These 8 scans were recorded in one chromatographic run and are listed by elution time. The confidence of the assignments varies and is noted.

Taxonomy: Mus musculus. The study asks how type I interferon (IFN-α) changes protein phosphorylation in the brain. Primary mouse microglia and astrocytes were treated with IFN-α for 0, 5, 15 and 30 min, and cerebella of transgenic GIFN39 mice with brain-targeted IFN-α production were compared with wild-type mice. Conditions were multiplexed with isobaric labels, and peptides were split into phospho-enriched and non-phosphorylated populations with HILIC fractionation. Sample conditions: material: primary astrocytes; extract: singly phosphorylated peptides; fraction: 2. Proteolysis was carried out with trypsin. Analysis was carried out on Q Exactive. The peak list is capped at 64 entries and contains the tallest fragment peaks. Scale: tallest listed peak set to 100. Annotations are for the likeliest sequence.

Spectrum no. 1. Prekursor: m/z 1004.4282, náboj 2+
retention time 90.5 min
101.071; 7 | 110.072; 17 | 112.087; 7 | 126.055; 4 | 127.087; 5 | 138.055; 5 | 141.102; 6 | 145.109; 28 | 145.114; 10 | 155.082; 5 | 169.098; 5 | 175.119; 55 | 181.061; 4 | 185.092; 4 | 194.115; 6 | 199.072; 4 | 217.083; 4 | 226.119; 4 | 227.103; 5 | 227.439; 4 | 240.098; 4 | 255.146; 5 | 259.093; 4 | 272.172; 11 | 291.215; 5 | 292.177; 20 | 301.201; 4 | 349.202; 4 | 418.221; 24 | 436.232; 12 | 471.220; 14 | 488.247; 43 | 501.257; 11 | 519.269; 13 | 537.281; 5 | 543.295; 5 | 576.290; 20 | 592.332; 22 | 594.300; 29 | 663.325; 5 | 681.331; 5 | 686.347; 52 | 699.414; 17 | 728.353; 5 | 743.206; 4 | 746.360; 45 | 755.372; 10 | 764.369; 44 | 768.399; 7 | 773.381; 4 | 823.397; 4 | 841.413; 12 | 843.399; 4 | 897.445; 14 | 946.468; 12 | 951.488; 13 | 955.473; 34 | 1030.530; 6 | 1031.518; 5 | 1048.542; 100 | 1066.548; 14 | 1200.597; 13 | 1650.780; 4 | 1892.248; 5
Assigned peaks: 112.087 -> imm R-NH3 | 145.109 -> cleaved tag | 175.119 -> y1 | 185.092 -> internal PS | 199.072 -> internal SE-H2O | 217.083 -> internal SE | 292.177 -> b1 | 349.202 -> b2 | 418.221 -> b3-H2O | 436.232 -> b3 | 471.220 -> y4-NH3 | 488.247 -> y4 | 519.269 -> b4-H2O | 537.281 -> b4 | 576.290 -> b5-H2O | 594.300 -> b5 | 663.325 -> b6-H2O | 681.331 -> b6 | 686.347 -> y6 | 755.372 -> y7-H3PO4 | 764.369 -> b7-H3PO4 | 951.488 -> y9-H3PO4 | 1048.542 -> y10-H3PO4
Likeliest peptide: [iTRAQ4plex]-FGSTGST[Phospho]PPVS[Phospho]PTPSER
Certainty: probable, 95%
Alternative assignments: none found

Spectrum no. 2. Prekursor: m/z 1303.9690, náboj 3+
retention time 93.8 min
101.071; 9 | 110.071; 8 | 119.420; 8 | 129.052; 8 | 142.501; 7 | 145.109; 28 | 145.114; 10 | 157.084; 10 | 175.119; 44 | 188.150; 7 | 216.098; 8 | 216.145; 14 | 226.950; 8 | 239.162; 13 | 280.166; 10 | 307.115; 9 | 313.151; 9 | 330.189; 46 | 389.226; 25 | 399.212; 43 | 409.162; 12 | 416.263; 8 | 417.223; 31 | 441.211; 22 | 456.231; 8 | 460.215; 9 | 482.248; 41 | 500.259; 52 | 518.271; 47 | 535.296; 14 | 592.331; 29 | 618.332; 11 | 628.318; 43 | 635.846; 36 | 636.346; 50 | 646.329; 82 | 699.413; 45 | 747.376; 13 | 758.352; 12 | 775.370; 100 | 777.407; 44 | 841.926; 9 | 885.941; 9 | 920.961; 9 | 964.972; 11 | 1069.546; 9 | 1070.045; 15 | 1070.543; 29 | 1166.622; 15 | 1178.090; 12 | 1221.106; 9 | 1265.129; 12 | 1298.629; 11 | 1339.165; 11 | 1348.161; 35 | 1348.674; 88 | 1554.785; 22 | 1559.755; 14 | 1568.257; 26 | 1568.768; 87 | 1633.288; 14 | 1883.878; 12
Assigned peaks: 101.071 -> imm Q | 145.109 -> cleaved tag | 175.119 -> y1 | 188.150 -> a1 | 216.098 -> internal SQ | 216.145 -> b1 | 313.151 -> internal PSQ | 330.189 -> b2 | 389.226 -> a3 | 399.212 -> b3-H2O | 416.263 -> y4 | 417.223 -> b3 | 441.211 -> internal PSQQ | 500.259 -> b4-H2O | 518.271 -> b4 | 535.296 -> y11-NH3++ | 592.331 -> y12++ | 618.332 -> a5 | 628.318 -> b5-H2O | 635.846 -> y13++ | 636.346 -> y13++ M+1 | 646.329 -> b5 | 699.413 -> y7 | 747.376 -> a6 | 758.352 -> b6-NH3 | 775.370 -> b6 | 777.407 -> y16++ | 841.926 -> y17++ | 920.961 -> y19++ | 1069.546 -> y22++ | 1070.045 -> y22++ M+1 | 1070.543 -> y22++ M+2 | 1166.622 -> y12-NH3 | 1339.165 -> y29-H2O++ | 1348.161 -> y29++ | 1348.674 -> y29++ M+1 | 1559.755 -> y33-NH3++ | 1568.257 -> y33++ | 1568.768 -> y33++ M+1
Likeliest peptide: [iTRAQ4plex]-ANSTQEPSQQPASSGASPLSASEGPESPGSSRPSVAGLR
Certainty: probable, 90%
Alternative assignments: none found

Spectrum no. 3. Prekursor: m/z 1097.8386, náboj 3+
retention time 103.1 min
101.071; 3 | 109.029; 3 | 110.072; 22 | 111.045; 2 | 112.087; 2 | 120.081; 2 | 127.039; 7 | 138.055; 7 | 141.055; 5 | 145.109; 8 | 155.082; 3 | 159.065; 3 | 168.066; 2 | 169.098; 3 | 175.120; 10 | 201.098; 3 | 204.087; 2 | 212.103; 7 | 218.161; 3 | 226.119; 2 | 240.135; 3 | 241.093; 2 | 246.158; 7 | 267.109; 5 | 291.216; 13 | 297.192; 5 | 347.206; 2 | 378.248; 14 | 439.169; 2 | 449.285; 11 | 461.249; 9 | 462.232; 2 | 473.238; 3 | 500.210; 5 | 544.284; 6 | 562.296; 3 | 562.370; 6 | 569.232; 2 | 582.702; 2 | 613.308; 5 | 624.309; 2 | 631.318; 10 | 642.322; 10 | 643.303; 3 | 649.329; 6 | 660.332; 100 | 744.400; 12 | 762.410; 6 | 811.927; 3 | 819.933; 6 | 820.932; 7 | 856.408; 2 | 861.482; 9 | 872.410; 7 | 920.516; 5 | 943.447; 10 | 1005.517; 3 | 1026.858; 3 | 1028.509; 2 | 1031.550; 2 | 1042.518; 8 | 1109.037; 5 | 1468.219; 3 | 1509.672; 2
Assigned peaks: 110.072 -> imm H | 112.087 -> imm R-NH3 | 120.081 -> imm F | 145.109 -> cleaved tag | 169.098 -> internal AP | 175.120 -> y1 | 218.161 -> a1 | 246.158 -> b1 | 267.109 -> internal EH | 347.206 -> b2 | 461.249 -> b3 | 462.232 -> y4 | 544.284 -> b4-H2O | 562.296 -> b4 | 631.318 -> b5-H2O | 642.322 -> y6-H2O | 643.303 -> y6-NH3 | 649.329 -> b5 | 660.332 -> y6 | 744.400 -> b6-H2O | 762.410 -> b6 | 861.482 -> b7 | 872.410 -> y8 | 943.447 -> y9 | 1031.550 -> b9-H3PO4 | 1042.518 -> y10
Likeliest peptide: [iTRAQ4plex]-TTNTSLVTS[Phospho]FHK[iTRAQ4plex]S[Phospho]MEHVAPDPTGTER
Certainty: possible, 50%
Alternative assignments: [iTRAQ4plex]-TTNTSLVT[Phospho]SFHK[iTRAQ4plex]S[Phospho]MEHVAPDPTGTER - possible, 40%; [iTRAQ4plex]-TTNTSLVT[Phospho]S[Phospho]FHK[iTRAQ4plex]SMEHVAPDPTGTER - unlikely, 5%

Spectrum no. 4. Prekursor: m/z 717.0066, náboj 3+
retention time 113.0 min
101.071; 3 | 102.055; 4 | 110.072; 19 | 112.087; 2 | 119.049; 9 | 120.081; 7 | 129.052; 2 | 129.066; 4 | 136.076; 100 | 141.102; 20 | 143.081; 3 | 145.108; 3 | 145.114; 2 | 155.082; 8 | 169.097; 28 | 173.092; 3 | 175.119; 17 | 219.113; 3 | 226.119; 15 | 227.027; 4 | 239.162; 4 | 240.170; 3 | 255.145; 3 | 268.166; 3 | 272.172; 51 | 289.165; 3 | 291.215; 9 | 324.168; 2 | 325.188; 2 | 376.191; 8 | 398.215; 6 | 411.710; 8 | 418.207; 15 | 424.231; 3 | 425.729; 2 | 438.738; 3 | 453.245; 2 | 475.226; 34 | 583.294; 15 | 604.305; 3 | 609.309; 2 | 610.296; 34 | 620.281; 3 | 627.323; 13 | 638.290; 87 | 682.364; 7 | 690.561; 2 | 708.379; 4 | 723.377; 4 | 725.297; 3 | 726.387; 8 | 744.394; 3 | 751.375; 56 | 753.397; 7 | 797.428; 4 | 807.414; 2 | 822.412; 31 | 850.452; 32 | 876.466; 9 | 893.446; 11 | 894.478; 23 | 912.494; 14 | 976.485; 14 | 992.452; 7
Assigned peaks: 101.071 -> imm Q | 102.055 -> imm E | 112.087 -> imm R-NH3 | 136.076 -> imm Y | 141.102 -> internal PA-CO | 143.081 -> internal AA | 145.108 -> cleaved tag | 155.082 -> internal AT-H2O | 169.097 -> internal PA | 173.092 -> internal AT | 175.119 -> y1 | 255.145 -> y2-NH3 | 268.166 -> internal PAV | 272.172 -> y2 | 289.165 -> b2 | 325.188 -> internal PAVG | 418.207 -> b3 | 453.245 -> internal PAVGQ | 475.226 -> b4 | 610.296 -> a5 | 620.281 -> b5-H2O | 627.323 -> y6-H3PO4 | 638.290 -> b5 | 723.377 -> a6 | 725.297 -> y6 | 726.387 -> y7-H3PO4 | 751.375 -> b6 | 797.428 -> y8-H3PO4 | 822.412 -> b7 | 893.446 -> b8 | 894.478 -> y9-H3PO4 | 976.485 -> b9-H2O | 992.452 -> y9
Likeliest peptide: [iTRAQ4plex]-GSEGYLAATYPAVGQTS[Phospho]PR
Certainty: probable, 95%
Alternative assignments: none found

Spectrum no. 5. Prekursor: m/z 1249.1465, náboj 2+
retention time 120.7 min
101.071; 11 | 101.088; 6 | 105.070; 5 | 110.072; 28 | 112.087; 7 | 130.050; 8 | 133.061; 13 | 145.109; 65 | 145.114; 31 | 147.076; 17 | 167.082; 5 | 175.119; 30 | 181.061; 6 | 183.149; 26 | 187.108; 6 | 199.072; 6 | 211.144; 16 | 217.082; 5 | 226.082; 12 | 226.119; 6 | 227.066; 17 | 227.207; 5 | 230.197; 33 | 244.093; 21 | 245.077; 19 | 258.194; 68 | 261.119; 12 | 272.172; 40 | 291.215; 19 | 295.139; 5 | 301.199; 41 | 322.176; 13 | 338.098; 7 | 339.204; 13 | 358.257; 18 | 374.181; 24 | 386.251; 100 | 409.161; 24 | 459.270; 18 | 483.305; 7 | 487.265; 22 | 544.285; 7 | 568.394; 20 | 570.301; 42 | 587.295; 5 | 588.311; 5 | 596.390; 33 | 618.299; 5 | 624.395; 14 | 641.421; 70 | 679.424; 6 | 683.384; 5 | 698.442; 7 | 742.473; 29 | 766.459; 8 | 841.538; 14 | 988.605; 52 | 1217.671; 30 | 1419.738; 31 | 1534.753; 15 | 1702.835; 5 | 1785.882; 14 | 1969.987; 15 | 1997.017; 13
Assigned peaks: 101.071 -> imm Q | 112.087 -> imm R-NH3 | 145.109 -> cleaved tag | 175.119 -> y1 | 183.149 -> internal PL-CO | 211.144 -> internal PL | 226.119 -> internal QP | 230.197 -> a1 | 258.194 -> b1 | 272.172 -> y2 | 339.204 -> internal QPL | 358.257 -> a2 | 386.251 -> b2 | 483.305 -> b3 | 568.394 -> a4 | 596.390 -> b4 | 624.395 -> y4-NH3 | 641.421 -> y4 | 679.424 -> b5-H2O | 742.473 -> y5 | 766.459 -> b6-H3PO4 | 841.538 -> y6 | 988.605 -> y7 | 1217.671 -> y9 | 1419.738 -> y11 | 1534.753 -> y12
Likeliest peptide: [iTRAQ4plex]-LQPLTS[Phospho]VDSDNDFVTPK[iTRAQ4plex]PR
Certainty: possible, 55%
Alternative assignments: [iTRAQ4plex]-LQPLT[Phospho]SVDSDNDFVTPK[iTRAQ4plex]PR - unlikely, 35%

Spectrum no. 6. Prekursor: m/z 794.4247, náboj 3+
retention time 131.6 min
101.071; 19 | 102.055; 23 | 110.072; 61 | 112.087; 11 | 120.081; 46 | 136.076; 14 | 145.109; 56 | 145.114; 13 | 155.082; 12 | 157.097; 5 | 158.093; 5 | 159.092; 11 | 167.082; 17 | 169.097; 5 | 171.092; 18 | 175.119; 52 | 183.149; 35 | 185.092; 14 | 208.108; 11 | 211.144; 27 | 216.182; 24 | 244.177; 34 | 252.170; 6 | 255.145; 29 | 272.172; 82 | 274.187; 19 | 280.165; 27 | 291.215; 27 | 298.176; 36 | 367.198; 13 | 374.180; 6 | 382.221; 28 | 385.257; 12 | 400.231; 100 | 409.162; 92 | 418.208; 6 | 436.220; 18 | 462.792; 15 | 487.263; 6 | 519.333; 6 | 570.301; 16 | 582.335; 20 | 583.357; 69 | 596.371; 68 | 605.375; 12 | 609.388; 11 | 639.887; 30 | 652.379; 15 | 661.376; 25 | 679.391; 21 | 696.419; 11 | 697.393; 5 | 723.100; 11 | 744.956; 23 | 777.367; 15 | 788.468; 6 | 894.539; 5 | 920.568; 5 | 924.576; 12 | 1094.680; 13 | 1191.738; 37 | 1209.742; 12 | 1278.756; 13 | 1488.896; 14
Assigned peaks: 112.087 -> imm R-NH3 | 145.109 -> cleaved tag | 155.082 -> internal PG | 157.097 -> internal SP-CO | 158.093 -> y1-NH3 | 167.082 -> internal SP-H2O | 175.119 -> y1 | 183.149 -> internal PL-CO | 185.092 -> internal SP | 211.144 -> internal PL | 216.182 -> a1 | 244.177 -> b1 | 255.145 -> y2-NH3 | 272.172 -> y2 | 280.165 -> internal PLS-H2O | 298.176 -> internal PLS | 385.257 -> y3 | 400.231 -> b3-H3PO4 | 462.792 -> y7-H3PO4++ | 519.333 -> y8-H3PO4++ | 583.357 -> y5 | 596.371 -> y10-H3PO4++ | 639.887 -> y11-H3PO4++ | 652.379 -> y6-H3PO4 | 744.956 -> y13-H3PO4++ | 777.367 -> b6-H2O | 788.468 -> y14-H3PO4++ | 924.576 -> y7-H3PO4 | 1094.680 -> y9-H3PO4 | 1191.738 -> y10-H3PO4 | 1278.756 -> y11-H3PO4 | 1488.896 -> y13-H3PO4
Likeliest peptide: [iTRAQ4plex]-VSS[Phospho]PLSPLSPGIK[iTRAQ4plex]S[Phospho]PTIPR
Certainty: probable, 85%
Alternative assignments: [iTRAQ4plex]-VS[Phospho]SPLSPLSPGIK[iTRAQ4plex]S[Phospho]PTIPR - unlikely, 15%

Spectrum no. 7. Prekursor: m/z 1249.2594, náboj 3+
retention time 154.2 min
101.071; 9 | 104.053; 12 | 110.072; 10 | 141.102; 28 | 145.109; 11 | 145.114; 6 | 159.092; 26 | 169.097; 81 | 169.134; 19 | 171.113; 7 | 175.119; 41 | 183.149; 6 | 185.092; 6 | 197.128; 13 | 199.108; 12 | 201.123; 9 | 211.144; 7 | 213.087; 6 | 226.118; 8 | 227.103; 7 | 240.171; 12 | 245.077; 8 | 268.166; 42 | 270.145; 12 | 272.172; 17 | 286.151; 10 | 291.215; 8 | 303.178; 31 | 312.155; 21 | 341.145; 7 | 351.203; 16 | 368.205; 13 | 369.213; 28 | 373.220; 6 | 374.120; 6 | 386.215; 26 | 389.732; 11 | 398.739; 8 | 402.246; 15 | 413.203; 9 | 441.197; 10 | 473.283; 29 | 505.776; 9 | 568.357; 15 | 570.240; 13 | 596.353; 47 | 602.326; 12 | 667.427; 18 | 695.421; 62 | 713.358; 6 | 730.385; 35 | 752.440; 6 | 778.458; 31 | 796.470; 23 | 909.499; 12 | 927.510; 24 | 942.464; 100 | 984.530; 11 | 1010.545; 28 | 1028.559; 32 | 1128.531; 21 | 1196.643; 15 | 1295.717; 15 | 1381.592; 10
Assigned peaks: 101.071 -> imm Q | 104.053 -> imm M | 141.102 -> internal PA-CO | 145.109 -> cleaved tag | 169.097 -> internal PA | 169.134 -> internal VP-CO | 171.113 -> internal AV | 175.119 -> y1 | 183.149 -> internal PL-CO | 185.092 -> internal PS | 197.128 -> internal VP | 199.108 -> internal TP | 201.123 -> internal VT | 211.144 -> internal PL | 213.087 -> internal PD | 227.103 -> internal EP | 245.077 -> internal DE | 268.166 -> internal AVP | 286.151 -> y2-NH3 | 303.178 -> y2 | 312.155 -> internal PVD | 341.145 -> internal PDQ | 368.205 -> b3-H2O | 369.213 -> internal PAVT | 374.120 -> internal DEE | 386.215 -> b3 | 402.246 -> y3 | 413.203 -> internal TPVD | 441.197 -> internal PVDE | 473.283 -> y4 | 568.357 -> a5 | 570.240 -> internal PVDEE | 596.353 -> b5 | 602.326 -> y5 | 667.427 -> a6 | 695.421 -> b6 | 713.358 -> y6-NH3 | 730.385 -> y6 | 778.458 -> b7-H2O | 796.470 -> b7 | 909.499 -> b8-H2O | 927.510 -> b8 | 942.464 -> y8 | 1010.545 -> b9-H3PO4 | 1128.531 -> y10
Likeliest peptide: [iTRAQ4plex]-GPSPLVTMT[Phospho]P[Oxidation]AVPAVTPVDEESSDGEPDQEAVQR
Certainty: unlikely, 30%
Alternative assignments: [iTRAQ4plex]-GPSPLVTMT[Phospho]PAVP[Oxidation]AVTPVDEESSDGEPDQEAVQR - unlikely, 30%; [iTRAQ4plex]-GPSPLVTMT[Phospho]PAVPAVTP[Oxidation]VDEESSDGEPDQEAVQR - unlikely, 25%; other - unlikely, 15%

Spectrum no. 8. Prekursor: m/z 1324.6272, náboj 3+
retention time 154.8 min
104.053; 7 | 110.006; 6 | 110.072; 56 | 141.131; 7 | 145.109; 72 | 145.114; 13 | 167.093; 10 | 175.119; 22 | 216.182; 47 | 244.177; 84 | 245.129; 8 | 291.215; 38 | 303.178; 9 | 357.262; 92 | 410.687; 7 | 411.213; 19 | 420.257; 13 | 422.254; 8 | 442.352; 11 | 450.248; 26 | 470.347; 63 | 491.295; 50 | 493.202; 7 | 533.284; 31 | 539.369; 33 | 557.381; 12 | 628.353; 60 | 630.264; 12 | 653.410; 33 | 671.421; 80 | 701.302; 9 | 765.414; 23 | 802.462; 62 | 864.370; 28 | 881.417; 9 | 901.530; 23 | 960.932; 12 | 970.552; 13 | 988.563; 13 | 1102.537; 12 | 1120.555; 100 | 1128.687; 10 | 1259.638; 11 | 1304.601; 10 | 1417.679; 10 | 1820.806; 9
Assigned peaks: 104.053 -> imm M | 110.072 -> imm H | 145.109 -> cleaved tag | 216.182 -> a1 | 244.177 -> b1 | 245.129 -> internal PF | 291.215 -> y1 | 357.262 -> b2 | 420.257 -> y2 | 442.352 -> a3 | 470.347 -> b3 | 491.295 -> y3 | 493.202 -> internal PEEH | 539.369 -> b4-H2O | 557.381 -> b4 | 628.353 -> y4 | 630.264 -> internal PEEHH | 653.410 -> b5-H2O | 671.421 -> b5 | 701.302 -> internal PEEHHA | 765.414 -> y5 | 802.462 -> b6 | 901.530 -> b7 | 970.552 -> b8-H2O | 988.563 -> b8 | 1102.537 -> y8-H2O | 1120.555 -> y8 | 1304.601 -> y10-H3PO4 | 1417.679 -> y11-H3PO4
Likeliest peptide: [iTRAQ4plex]-VILSNMVSISSEPFGHLVDDGDIS[Phospho]DPEEHHAEK[iTRAQ4plex]
Certainty: likely, 80%
Alternative assignments: [iTRAQ4plex]-VILSNMVSIS[Phospho]SEPFGHLVDDGDISDPEEHHAEK[iTRAQ4plex] - unlikely, 10%; [iTRAQ4plex]-VILSNMVSISS[Phospho]EPFGHLVDDGDISDPEEHHAEK[iTRAQ4plex] - unlikely, 5%